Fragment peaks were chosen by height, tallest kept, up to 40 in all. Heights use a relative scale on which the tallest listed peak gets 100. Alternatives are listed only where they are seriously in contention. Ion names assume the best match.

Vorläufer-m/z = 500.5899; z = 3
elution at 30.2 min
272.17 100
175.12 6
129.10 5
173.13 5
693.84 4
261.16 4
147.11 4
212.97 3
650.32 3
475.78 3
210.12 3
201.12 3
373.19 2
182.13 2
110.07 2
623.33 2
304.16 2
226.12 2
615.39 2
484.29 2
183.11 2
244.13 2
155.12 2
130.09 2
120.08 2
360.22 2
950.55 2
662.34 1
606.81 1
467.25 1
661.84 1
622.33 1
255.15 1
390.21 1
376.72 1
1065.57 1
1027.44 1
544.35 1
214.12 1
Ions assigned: 147.11 [y1]; 261.16 [y2]; 360.22 [y3]; 544.35 [y5]; 615.39 [y6]; 376.72 [y7^2]; 950.55 [y9]; 475.78 [y9^2]; 1065.57 [y10]; 606.81 [y11^2]; 650.32 [y12^2]; 693.84 [y13^2]; 201.12 [b2]; 1027.44 [b10]; 129.10 [y1-H2O]; 130.09 [y1-NH3]; 244.13 [y2-NH3]; 661.84 [y13-CH4SO^2]; 183.11 [b2-H2O]; 173.13 [a2]; 110.07 [imm(H)]
Assignment: LSSM(ox)DPTHAALVNK [near certain, 99%]
Formula: C63H106N18O22S | Calculated mass: 1498.7450 Da | Precursor error: +1.9 ppm | Cleavages seen: 12 of 13 | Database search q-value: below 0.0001 | Stretches of unproven order: P6-T7

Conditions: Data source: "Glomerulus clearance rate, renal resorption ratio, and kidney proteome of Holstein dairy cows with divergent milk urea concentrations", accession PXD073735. The material is from Bos taurus. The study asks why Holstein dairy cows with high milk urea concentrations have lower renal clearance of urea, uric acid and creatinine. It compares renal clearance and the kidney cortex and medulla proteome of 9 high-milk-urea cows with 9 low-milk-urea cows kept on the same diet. Sample conditions: strain: German Holstein; material: kidney cortex and medulla; medium: total mixed ration, 15% crude protein. The proteins underwent trypsin digestion. The peptides were measured on Q Exactive HF.